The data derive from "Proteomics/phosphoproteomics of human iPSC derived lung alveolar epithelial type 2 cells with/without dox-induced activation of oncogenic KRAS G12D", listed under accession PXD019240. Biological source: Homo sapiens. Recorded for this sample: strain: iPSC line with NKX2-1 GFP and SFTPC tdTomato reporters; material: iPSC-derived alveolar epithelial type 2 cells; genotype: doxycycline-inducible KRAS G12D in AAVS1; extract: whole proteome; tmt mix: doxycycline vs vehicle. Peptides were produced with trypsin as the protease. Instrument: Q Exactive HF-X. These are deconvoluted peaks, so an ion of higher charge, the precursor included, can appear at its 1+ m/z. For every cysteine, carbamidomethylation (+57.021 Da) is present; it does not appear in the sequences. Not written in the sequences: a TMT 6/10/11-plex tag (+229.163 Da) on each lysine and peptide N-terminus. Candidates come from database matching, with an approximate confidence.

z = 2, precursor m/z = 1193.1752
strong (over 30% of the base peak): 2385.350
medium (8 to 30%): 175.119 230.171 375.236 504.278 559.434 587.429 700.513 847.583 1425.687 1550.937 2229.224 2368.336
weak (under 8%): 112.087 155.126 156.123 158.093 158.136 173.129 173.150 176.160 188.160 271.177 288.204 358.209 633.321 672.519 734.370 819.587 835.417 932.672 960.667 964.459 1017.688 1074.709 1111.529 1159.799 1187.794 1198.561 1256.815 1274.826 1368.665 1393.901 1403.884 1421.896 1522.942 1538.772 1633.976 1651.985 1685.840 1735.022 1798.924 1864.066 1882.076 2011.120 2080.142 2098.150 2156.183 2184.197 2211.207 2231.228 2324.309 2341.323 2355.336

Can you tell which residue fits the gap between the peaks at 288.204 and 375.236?
It works out to 87.032, which fits serine (S) (residue mass 87.032).

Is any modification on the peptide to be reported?
No, none to report.

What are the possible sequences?
1) KLFIGGLSFETTEESLR [near certain]

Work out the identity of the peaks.
Imm-R-NH3 at 112.087, y1-NH3 at 158.093, y1 at 175.119, intact tag at 230.171, y2-NH3 at 271.177, y2 at 288.204, y3-NH3 at 358.209, y3 at 375.236, y4 at 504.278, a1 at 559.434, b1 at 587.429, y5 at 633.321, a2 at 672.519, b2 at 700.513, y6 at 734.370, a3 at 819.587, y7 at 835.417, b3 at 847.583, a4 at 932.672, b4 at 960.667, y8 at 964.459, b5 at 1017.688, b6 at 1074.709, y9 at 1111.529, a7 at 1159.799, b7 at 1187.794, y10 at 1198.561, b8-H2O at 1256.815, b8 at 1274.826, y12 at 1368.665, a9 at 1393.901, b9-H2O at 1403.884, b9 at 1421.896, y13 at 1425.687, a10 at 1522.942, y14 at 1538.772, b10 at 1550.937, b11-H2O at 1633.976, b11 at 1651.985, y15 at 1685.840, b12-H2O at 1735.022, y16 at 1798.924, b13-H2O at 1864.066, b13 at 1882.076, b14 at 2011.120, b15-H2O at 2080.142, b15 at 2098.150, precursor at 2385.350

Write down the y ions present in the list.
y1, y2, y3, y4, y5, y6, y7, y8, y9, y10, y12, y13, y14, y15 and y16.

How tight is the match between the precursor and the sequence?
The error is +0.1 ppm relative to the theoretical m/z of 1193.1751.